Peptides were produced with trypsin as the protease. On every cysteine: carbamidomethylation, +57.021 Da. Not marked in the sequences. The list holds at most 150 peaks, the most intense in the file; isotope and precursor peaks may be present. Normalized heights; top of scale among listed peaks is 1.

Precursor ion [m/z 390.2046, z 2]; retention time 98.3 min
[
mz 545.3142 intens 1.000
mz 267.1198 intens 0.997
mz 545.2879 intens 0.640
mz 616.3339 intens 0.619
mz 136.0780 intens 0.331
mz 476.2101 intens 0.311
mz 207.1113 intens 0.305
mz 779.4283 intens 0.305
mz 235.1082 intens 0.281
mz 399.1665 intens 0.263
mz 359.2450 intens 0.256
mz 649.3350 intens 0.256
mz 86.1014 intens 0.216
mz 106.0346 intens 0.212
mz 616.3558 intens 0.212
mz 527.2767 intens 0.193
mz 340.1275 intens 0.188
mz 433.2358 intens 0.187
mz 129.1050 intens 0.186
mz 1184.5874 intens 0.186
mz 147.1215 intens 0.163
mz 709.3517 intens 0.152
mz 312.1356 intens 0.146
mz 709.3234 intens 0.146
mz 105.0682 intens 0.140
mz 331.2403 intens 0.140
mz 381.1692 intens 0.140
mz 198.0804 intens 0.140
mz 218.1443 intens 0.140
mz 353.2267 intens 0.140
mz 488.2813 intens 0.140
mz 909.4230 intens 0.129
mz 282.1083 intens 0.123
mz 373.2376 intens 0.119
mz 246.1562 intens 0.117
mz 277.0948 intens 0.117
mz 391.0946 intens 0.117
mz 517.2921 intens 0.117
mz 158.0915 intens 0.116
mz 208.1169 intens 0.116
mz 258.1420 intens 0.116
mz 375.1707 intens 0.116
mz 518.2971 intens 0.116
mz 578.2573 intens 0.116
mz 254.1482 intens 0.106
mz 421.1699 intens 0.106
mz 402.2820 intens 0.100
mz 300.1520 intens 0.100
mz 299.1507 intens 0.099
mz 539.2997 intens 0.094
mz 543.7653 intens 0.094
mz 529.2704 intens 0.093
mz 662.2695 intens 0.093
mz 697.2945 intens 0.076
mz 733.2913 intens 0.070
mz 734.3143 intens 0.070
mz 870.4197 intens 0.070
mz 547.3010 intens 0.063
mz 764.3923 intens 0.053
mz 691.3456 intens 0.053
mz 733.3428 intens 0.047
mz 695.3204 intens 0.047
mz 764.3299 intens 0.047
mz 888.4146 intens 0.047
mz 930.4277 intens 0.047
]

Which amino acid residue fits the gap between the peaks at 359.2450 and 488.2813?
Gap: 129.0363 | Match: glutamate (E) | Residue mass: 129.0426

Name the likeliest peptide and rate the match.
* YAGELAR - 98%

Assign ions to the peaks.
Imm-Y (136.0780), y1-NH3 (158.0915), a2 (207.1113), b2 (235.1082), y2 (246.1562), y3 (359.2450), b4 (421.1699), y4 (488.2813), y5 (545.3142), y6 (616.3339)

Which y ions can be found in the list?
y2, y3, y4, y5 and y6.